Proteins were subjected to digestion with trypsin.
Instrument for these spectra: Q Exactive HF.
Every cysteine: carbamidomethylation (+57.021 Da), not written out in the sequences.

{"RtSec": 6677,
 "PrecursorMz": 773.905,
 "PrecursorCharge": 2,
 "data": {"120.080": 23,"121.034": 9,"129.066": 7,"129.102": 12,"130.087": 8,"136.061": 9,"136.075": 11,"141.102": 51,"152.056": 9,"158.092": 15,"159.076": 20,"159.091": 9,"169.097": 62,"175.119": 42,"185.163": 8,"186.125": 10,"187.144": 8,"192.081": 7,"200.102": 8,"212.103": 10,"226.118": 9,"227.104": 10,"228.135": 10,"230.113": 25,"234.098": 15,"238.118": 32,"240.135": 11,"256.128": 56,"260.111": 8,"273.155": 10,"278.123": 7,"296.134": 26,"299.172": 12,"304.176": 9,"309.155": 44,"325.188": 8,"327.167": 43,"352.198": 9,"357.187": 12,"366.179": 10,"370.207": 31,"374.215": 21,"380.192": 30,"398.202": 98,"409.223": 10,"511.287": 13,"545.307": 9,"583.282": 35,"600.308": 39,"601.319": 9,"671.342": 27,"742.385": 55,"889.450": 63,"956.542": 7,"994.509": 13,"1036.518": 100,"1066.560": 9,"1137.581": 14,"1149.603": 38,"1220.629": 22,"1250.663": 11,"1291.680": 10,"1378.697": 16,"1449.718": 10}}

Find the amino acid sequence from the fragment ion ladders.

The precursor ion at m/z 773.905 carries charge 2+, so its neutral mass is 1545.795 Da.

y ladder as read from the C-terminus, with water plus a proton (19.018) as the base:
y1 175.119: +156.101 = R
y3 374.215: +199.096 = possibly A + Q
y5 600.308: +226.093 = possibly E + P
y6 671.342: +71.034 = A
y7 742.385: +71.043 = A
y8 889.450: +147.065 = F
y9 1036.518: +147.068 = F
y10 1149.603: +113.085 = L/I
y11 1220.629: +71.026 = A
y12 1291.680: +71.051 = A
y13 1378.697: +87.017 = S
From: last y ion; to: whole peptide (MH+); difference: 168.11 = possibly A + P

Start at 1.007 (a proton) and follow the b series from the N-terminus:
b2 169.097: +168.090 = possibly A + P
b3 256.128: +87.031 = S
b4 327.167: +71.039 = A
b5 398.202: +71.035 = A
b6 511.287: +113.085 = L/I

Reading, N- to C-terminus: {168.090}SAALFFAA{226.093}{199.096}R (unresolved stretches are given as masses). Any L could be I.

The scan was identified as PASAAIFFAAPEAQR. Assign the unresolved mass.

The gap of 168.090 is PA, calculated 168.090.
The gap of 226.093 is PE, calculated 226.095.
The gap of 199.096 is AQ, calculated 199.096.
Whole peptide: calculated 1545.794 Da, measured 1545.795.

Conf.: 0.99
Marked peaks: y1 175.119; y3 374.215; y5 600.308; y6 671.342; y7 742.385; y8 889.450; y9 1036.518; y10 1149.603; y11 1220.629; y12 1291.680; y13 1378.697; b2 169.097; b3 256.128; b4 327.167; b5 398.202; b6 511.287; y1-NH3 158.092; y3-NH3 357.187; y5-NH3 583.282; b3-H2O 238.118; b4-H2O 309.155; b5-H2O 380.192; a2 141.102; a3 228.135; a4 299.172; a5 370.207; int(AS) 159.076; int(AQ) 200.102; int(ASA-H2O) 212.103; int(PE) 227.104; int(ASA) 230.113; int(AAP) 240.135; int(FFA) 366.179; Imm-F 120.080